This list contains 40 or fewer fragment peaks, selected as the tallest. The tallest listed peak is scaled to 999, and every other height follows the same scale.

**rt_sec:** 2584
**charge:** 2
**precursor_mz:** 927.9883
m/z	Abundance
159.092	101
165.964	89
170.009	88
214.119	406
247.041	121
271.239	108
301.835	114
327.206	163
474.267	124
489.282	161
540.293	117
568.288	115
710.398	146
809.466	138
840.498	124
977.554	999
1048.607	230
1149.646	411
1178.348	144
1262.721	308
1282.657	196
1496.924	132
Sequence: SDFGSVLTAPAVAVGQAHK (90%)
Mods: none
Molecular formula: C82H131N23O26
Mass error: -0.8 ppm
Explained intensity: 59%
Backbone bonds with an ion: 7 of 18
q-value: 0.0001
Organism: Ferrimicrobium acidiphilum
Measured neutral mass: 1853.962 Da
Order not fixed by the main ion series: S1-V6, P10-A11, A13-V14, G15-K19
Peak assignments: y5 540.293, y7 710.398, y8 809.466, y10 977.554, y10 2+ 489.282, y11 1048.607, y12 1149.646, y13 1262.721, int VAVG 327.206

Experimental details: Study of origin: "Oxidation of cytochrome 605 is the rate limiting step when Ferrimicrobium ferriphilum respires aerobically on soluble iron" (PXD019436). The sample under study is from Ferrimicrobium acidiphilum DSM 19497. Protease: trypsin. The instrument was Orbitrap Fusion, and the fragmentation method was HCD.